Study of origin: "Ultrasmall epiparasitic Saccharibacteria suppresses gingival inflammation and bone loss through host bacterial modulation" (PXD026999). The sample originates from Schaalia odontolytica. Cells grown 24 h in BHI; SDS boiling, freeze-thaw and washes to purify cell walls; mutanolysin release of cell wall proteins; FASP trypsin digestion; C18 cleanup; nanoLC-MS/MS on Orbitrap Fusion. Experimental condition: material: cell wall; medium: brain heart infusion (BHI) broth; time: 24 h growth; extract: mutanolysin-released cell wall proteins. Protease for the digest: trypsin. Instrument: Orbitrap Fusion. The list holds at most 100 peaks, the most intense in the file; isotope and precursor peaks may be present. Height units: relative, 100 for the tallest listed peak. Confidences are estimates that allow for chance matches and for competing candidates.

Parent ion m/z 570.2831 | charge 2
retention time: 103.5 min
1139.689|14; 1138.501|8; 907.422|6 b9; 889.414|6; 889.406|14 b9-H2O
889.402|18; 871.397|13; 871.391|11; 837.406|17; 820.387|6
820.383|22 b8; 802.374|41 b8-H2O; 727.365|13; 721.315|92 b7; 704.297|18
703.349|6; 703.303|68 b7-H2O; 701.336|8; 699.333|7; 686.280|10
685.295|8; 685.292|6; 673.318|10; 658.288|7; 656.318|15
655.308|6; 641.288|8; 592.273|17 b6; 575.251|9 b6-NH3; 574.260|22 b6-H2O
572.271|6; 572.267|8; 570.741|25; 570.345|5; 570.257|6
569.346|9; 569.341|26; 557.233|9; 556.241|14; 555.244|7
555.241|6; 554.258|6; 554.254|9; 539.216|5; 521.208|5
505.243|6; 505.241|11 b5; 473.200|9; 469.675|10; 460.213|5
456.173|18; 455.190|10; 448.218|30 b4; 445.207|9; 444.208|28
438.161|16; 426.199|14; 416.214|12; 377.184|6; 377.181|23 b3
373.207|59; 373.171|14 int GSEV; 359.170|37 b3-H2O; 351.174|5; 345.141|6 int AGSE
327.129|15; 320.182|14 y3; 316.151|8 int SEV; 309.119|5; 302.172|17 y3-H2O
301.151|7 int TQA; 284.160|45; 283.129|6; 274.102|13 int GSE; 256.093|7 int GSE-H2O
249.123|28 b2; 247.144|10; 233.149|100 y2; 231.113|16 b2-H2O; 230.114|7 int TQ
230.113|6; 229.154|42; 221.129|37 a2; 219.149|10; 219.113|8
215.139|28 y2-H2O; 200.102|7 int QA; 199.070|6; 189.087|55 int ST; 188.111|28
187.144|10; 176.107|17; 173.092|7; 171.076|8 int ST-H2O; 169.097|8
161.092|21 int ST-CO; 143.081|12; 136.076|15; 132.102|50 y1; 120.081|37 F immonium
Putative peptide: FTQAGSEVSTL
Conf.: 99%
Modified residues: none
Error: +0.9 ppm
Organism: Schaalia odontolytica
Cleavage: one end was not made by the enzyme
Order not shown by the fragments: F1-T2